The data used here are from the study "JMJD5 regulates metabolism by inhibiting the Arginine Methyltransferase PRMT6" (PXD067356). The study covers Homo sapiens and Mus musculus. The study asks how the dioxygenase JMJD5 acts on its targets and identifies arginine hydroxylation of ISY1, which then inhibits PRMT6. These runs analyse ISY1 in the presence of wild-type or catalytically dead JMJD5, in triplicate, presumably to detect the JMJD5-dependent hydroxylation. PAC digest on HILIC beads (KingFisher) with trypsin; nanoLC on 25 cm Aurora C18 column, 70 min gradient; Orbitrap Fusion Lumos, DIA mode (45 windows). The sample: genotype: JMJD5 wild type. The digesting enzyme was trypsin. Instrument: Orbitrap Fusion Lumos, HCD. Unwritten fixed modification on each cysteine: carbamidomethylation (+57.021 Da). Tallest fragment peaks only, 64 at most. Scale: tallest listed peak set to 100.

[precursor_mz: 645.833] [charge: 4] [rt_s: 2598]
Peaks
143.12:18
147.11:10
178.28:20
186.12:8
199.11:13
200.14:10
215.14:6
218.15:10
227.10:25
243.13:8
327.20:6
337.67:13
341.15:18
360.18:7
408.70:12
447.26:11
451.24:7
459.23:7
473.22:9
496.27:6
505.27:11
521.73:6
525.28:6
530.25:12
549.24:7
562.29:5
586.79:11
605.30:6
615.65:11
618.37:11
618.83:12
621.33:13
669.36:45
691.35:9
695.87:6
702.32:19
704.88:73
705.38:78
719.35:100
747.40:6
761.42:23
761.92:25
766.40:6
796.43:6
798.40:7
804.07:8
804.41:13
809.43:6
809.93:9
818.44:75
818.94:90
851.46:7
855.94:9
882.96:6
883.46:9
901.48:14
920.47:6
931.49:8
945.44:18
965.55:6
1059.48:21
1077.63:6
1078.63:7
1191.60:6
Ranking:
1. GIDRYNPENLATLERYVETQAK (almost certain, 99%)
Modifications: none | Formula: C112H178N32O38 | Explained intensity: 82% | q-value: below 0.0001 | Observed mass: 2579.303 Da
Fragment matches: 147.11 y1; 218.15 y2; 447.26 y4; 562.29 y9^2; 618.83 y10^2; 669.36 y11^2; 704.88 y12^2; 761.42 y13^2; 818.44 y14^2; 882.96 y15^2; 931.49 y16^2; 621.33 y16^3; 804.07 y20^3; 605.30 b5; 719.35 b6; 360.18 b6^2; 408.70 b7^2; 945.44 b8; 473.22 b8^2; 1059.48 b9; 530.25 b9^2; 586.79 b10^2; 200.14 y2-H2O; 695.87 y12-H2O^2; 809.43 y14-H2O^2; 809.93 y14-NH3^2; 702.32 b6-NH3; 521.73 b9-NH3^2; 143.12 a2; 691.35 a6; 199.11 int(PE-CO); 215.14 int(TL); 227.10 int(PE); 243.13 int(LE); 341.15 int(NPE); 549.24 int(DRYN); 705.38 y12^2 iso1; 761.92 y13^2 iso1; 804.41 y20^3 iso1; 818.94 y14^2 iso1; 883.46 y15^2 iso1